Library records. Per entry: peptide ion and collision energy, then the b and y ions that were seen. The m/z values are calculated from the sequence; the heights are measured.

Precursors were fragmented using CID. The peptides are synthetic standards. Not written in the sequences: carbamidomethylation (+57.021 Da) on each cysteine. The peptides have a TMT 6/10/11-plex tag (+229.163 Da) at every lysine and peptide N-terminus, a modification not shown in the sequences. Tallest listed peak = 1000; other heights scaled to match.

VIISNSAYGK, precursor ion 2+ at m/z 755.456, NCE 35
329.239[760] (b(1)+)
376.276[140] (y(1)+)
377.718[30] (y(5)++)
433.297[480] (y(2)+)
434.740[90] (y(6)++)
442.323[930] (b(2)+)
534.798[30] (y(8)++)
555.407[690] (b(3)+)
596.361[480] (y(3)+)
642.439[280] (b(4)+)
667.398[300] (y(4)+)
843.514[200] (b(6)+)
868.473[320] (y(6)+)
914.551[240] (b(7)+)
955.505[1000] (y(7)+)
1068.589[740] (y(8)+)
1077.614[210] (b(8)+)
1134.636[80] (b(9)+)
1181.673[720] (y(9)+)

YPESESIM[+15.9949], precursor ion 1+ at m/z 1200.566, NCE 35
393.234[140] (b(1)+)
490.286[10] (b(2)+)
582.244[20] (y(5)+)
619.329[190] (b(3)+)
706.361[90] (b(4)+)
808.339[400] (y(7)+)
835.404[410] (b(5)+)
922.436[460] (b(6)+)
1035.520[1000] (b(7)+)

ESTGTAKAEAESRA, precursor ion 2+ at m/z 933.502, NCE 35
333.188[310] (y(3)+)
359.213[160] (b(1)+)
446.245[80] (b(2)+)
462.231[70] (y(4)+)
533.268[350] (y(5)+)
545.806[10] (y(8)++)
547.292[70] (b(3)+)
567.332[70] (b(7)++)
581.325[40] (y(9)++)
602.851[70] (b(8)++)
604.314[50] (b(4)+)
631.849[30] (y(10)++)
660.359[100] (y(11)++)
662.310[90] (y(6)+)
667.372[210] (b(9)++)
702.890[100] (b(10)++)
705.362[110] (b(5)+)
710.883[70] (y(12)++)
733.348[180] (y(7)+)
754.399[850] (y(13)++)
767.412[200] (b(11)++)
776.399[100] (b(6)+)
810.928[130] (b(12)++)
888.978[1000] (b(13)++)
1090.605[150] (y(8)+)
1133.657[190] (b(7)+)
1161.642[110] (y(9)+)
1204.694[130] (b(8)+)
1262.690[60] (y(10)+)
1319.712[200] (y(11)+)
1333.736[430] (b(9)+)
1404.773[90] (b(10)+)
1420.759[100] (y(12)+)
1507.791[210] (y(13)+)
1533.816[460] (b(11)+)
1620.848[40] (b(12)+)

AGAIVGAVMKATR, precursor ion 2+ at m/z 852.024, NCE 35
276.167[12] (y(2)+)
301.207[205] (b(1)+)
347.204[24] (y(3)+)
358.229[217] (b(2)+)
429.266[626] (b(3)+)
503.307[24] (y(7)++)
531.818[24] (y(8)++)
542.350[735] (b(4)+)
581.352[60] (y(9)++)
637.894[48] (y(10)++)
641.418[422] (b(5)+)
673.413[48] (y(11)++)
678.926[181] (b(10)++)
698.440[193] (b(6)+)
701.924[96] (y(12)++)
704.462[120] (y(4)+)
714.444[145] (b(11)++)
764.968[687] (b(12)++)
769.477[229] (b(7)+)
835.502[229] (y(5)+)
868.545[145] (b(8)+)
934.571[157] (y(6)+)
999.586[60] (b(9)+)
1005.608[205] (y(7)+)
1062.629[1000] (y(8)+)
1161.698[783] (y(9)+)
1274.782[289] (y(10)+)
1345.819[84] (y(11)+)
1356.844[72] (b(10)+)
1402.840[265] (y(12)+)
1427.881[60] (b(11)+)
1528.929[145] (b(12)+)

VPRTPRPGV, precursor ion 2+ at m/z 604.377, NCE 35
272.160[40] (y(3)+)
329.239[230] (b(1)+)
390.750[30] (b(5)++)
426.291[40] (b(2)+)
440.262[140] (y(8)++)
468.801[470] (b(6)++)
517.327[30] (b(7)++)
525.314[180] (y(5)+)
545.838[70] (b(8)++)
582.393[1000] (b(3)+)
626.362[70] (y(6)+)
683.440[20] (b(4)+)
780.493[20] (b(5)+)
879.516[180] (y(8)+)
936.594[30] (b(6)+)
1033.647[30] (b(7)+)

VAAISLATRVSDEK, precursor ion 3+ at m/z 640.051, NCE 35
329.239[50] (b(1)+)
376.276[90] (y(1)+)
400.276[40] (b(2)+)
471.313[60] (b(3)+)
505.318[450] (y(2)+)
556.853[50] (b(9)++)
584.397[70] (b(4)+)
606.387[30] (b(10)++)
620.345[50] (y(3)+)
624.361[20] (y(9)++)
649.903[20] (b(11)++)
667.878[40] (y(10)++)
671.429[70] (b(5)+)
707.377[1000] (y(4)+)
724.420[40] (y(11)++)
759.938[80] (y(12)++)
771.938[80] (b(13)++)
784.513[30] (b(6)+)
795.457[240] (y(13)++)
806.446[80] (y(5)+)
855.550[40] (b(7)+)

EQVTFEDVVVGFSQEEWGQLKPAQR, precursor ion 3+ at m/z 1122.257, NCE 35
359.213[50] (b(1)+)
414.766[50] (y(5)++)
471.267[470] (y(4)+)
487.271[180] (b(2)+)
535.338[10] (y(7)++)
563.848[30] (y(8)++)
586.340[190] (b(3)+)
656.888[140] (y(9)++)
687.387[130] (b(4)+)
721.409[160] (y(10)++)
785.931[70] (y(11)++)
828.525[210] (y(5)+)
834.456[130] (b(5)+)
893.476[140] (y(13)++)
941.609[110] (y(6)+)
963.498[170] (b(6)+)
967.010[120] (y(14)++)
995.521[290] (y(15)++)
1045.055[240] (y(16)++)
1069.668[130] (y(7)+)
1078.525[620] (b(7)+)
1094.589[150] (y(17)++)
1126.689[120] (y(8)+)
1144.123[480] (y(18)++)
1177.594[290] (b(8)+)
1201.637[140] (y(19)++)
1266.158[30] (y(20)++)
1276.662[310] (b(9)+)
1312.769[150] (y(9)+)
1339.692[140] (y(21)++)
1375.731[420] (b(10)+)
1390.216[290] (y(22)++)
1432.752[80] (b(11)+)
1439.750[230] (y(23)++)
1441.811[140] (y(10)+)
1447.752[1000] (b(21)++)
1496.279[160] (b(22)++)
1503.780[100] (y(24)++)
1531.797[40] (b(23)++)
1570.854[100] (y(11)+)
1579.821[80] (b(12)+)
1595.827[240] (b(24)++)
1666.853[20] (b(13)+)
1698.912[30] (y(12)+)
1785.944[60] (y(13)+)
1794.911[10] (b(14)+)
1923.954[40] (b(15)+)
1933.013[70] (y(14)+)
1990.034[70] (y(15)+)

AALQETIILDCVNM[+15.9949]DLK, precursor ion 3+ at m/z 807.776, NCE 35
301.207[69] (b(1)+)
372.244[46] (b(2)+)
376.276[1000] (y(1)+)
433.236[80] (y(5)++)
482.770[46] (y(6)++)
485.328[92] (b(3)+)
489.360[345] (y(2)+)
562.786[207] (y(7)++)
604.387[368] (y(3)+)
613.387[103] (b(4)+)
620.299[184] (y(8)++)
676.841[207] (y(9)++)
733.383[586] (y(10)++)
742.430[184] (b(5)+)
751.422[448] (y(4)+)
789.925[483] (y(11)++)
840.449[23] (y(12)++)
843.477[184] (b(6)+)
865.465[851] (y(5)+)
904.970[34] (y(13)++)
956.561[632] (b(7)+)
964.534[149] (y(6)+)
969.000[69] (y(14)++)
1025.542[46] (y(15)++)
1061.060[23] (y(16)++)
1069.646[540] (b(8)+)
1124.564[241] (y(7)+)
1182.729[368] (b(9)+)
1239.591[253] (y(8)+)
1297.756[149] (b(10)+)
1352.675[69] (y(9)+)
1457.787[92] (b(11)+)
1465.759[34] (y(10)+)
1556.856[69] (b(12)+)
1670.898[11] (b(13)+)

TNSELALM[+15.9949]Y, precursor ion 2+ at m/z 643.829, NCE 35
329.117[554] (y(2)+)
331.218[36] (b(1)+)
442.201[286] (y(3)+)
445.261[36] (b(2)+)
513.238[161] (y(4)+)
532.293[89] (b(3)+)
626.322[161] (y(5)+)
661.335[107] (b(4)+)
755.364[18] (y(6)+)
774.419[304] (b(5)+)
845.457[661] (b(6)+)
958.541[1000] (b(7)+)
1105.576[36] (b(8)+)

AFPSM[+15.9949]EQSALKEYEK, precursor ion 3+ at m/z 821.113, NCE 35
376.276[333] (y(1)+)
448.276[667] (b(2)+)
668.382[333] (y(3)+)
777.451[667] (y(9)++)
897.479[333] (b(12)++)
1007.532[1000] (y(13)++)
1043.532[667] (b(14)++)
1081.066[333] (y(14)++)
1154.682[333] (y(5)+)

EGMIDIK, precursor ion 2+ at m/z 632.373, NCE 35
359.213[100] (b(1)+)
376.276[300] (y(1)+)
416.234[60] (b(2)+)
489.360[940] (y(2)+)
547.275[170] (b(3)+)
604.387[140] (y(3)+)
660.359[90] (b(4)+)
717.471[100] (y(4)+)
775.386[1000] (b(5)+)
848.511[40] (y(5)+)
888.470[250] (b(6)+)
905.533[190] (y(6)+)

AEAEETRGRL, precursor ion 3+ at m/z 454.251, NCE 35
301.207[33] (b(1)+)
301.690[1000] (y(5)++)
345.224[67] (y(3)+)
366.212[300] (y(6)++)
430.250[167] (b(2)+)
466.251[167] (y(8)++)
501.287[100] (b(3)+)
602.373[167] (y(5)+)
630.330[233] (b(4)+)
759.372[367] (b(5)+)

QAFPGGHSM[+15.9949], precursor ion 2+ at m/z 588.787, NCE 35
253.085[100] (y(2)+)
358.229[70] (b(1)+)
390.144[60] (y(3)+)
410.176[10] (y(8)++)
429.266[90] (b(2)+)
447.166[30] (y(4)+)
462.748[540] (b(7)++)
504.187[30] (y(5)+)
506.264[1000] (b(8)++)
576.334[480] (b(3)+)
601.240[260] (y(6)+)
673.387[20] (b(4)+)
730.409[100] (b(5)+)
748.308[40] (y(7)+)
787.430[310] (b(6)+)
819.345[50] (y(8)+)
924.489[210] (b(7)+)
1011.521[20] (b(8)+)

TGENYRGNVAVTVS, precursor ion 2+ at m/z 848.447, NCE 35
331.218[10] (b(1)+)
388.239[20] (b(2)+)
476.271[10] (y(5)+)
517.282[70] (b(3)+)
561.281[40] (b(8)++)
590.309[10] (y(11)++)
610.815[100] (b(9)++)
631.325[30] (b(4)+)
646.333[420] (b(10)++)
683.341[40] (y(13)++)
695.867[650] (b(11)++)
746.404[1000] (y(8)+)
794.388[30] (b(5)+)
795.925[350] (b(13)++)
902.505[10] (y(9)+)
950.489[20] (b(6)+)
1065.569[10] (y(10)+)
1121.554[10] (b(8)+)
1179.612[50] (y(11)+)
1220.622[30] (b(9)+)
1291.659[40] (b(10)+)
1365.676[30] (y(13)+)
1390.728[50] (b(11)+)